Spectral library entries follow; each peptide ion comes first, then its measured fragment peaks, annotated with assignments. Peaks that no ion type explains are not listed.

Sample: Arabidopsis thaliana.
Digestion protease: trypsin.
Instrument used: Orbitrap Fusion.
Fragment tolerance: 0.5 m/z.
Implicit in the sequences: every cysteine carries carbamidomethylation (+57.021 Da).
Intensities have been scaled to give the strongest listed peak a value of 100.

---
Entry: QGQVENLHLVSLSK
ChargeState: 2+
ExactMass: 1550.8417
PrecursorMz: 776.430
peak_list:
  129.2: 71  # y(1)-18
  147.2: 22  # y(1)
  234.2: 24  # y(2)
  297.3: 22  # b(3)-17
  314.2: 22  # b(3)
  434.3: 34  # y(4)
  533.5: 23  # y(5)
  646.6: 27  # y(6)
  767.3: 100  # p-18^2+
  896.7: 16  # y(8)
  991.6: 21  # a(9)
  1002.7: 17  # b(9)-17
  1010.6: 22  # y(9)
  1139.7: 24  # y(10)
  1140.8: 19  # y(10) isotope
  1238.9: 11  # y(11)
  1300.7: 5  # b(12)-18
  1406.9: 4  # y(13)-17
Estimated confidence: 0.98

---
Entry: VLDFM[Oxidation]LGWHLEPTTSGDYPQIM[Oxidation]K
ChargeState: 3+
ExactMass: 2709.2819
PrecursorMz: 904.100
peak_list:
  120.2: 23  # immonium F
  136.2: 34  # immonium Y
  147.3: 35  # y(1)
  185.3: 100  # a(2)
  213.3: 60  # b(2)
  294.3: 21  # y(2)
  300.3: 15  # a(3)
  310.3: 20  # b(3)-18
  328.4: 35  # b(3)
  475.6: 19  # b(4)
  632.4: 43  # y(5)
  677.5: 49  # y(12)^2+
  679.5: 32  # b(11)^2+
  774.5: 27  # b(7)-18
  795.5: 30  # y(6)
  988.7: 39  # y(17)^2+
  1044.9: 34  # y(18)^2+
  1054.7: 35  # y(9)
  1118.8: 30  # y(19)^2+
  1155.7: 25  # y(10)
  1240.8: 30  # y(21)-18^2+
  1249.9: 75  # y(21)^2+
  1353.8: 31  # y(12)
  1354.8: 17  # y(12) isotope
  1357.9: 40  # b(11)
  1358.8: 18  # b(11) isotope
  1436.8: 9  # b(12)-18
  1454.8: 27  # b(12)
  1456.0: 8  # b(12) isotope
  1482.7: 8  # y(13)
  1556.1: 4  # b(13)
  1595.9: 5  # y(14)
Estimated confidence: 0.99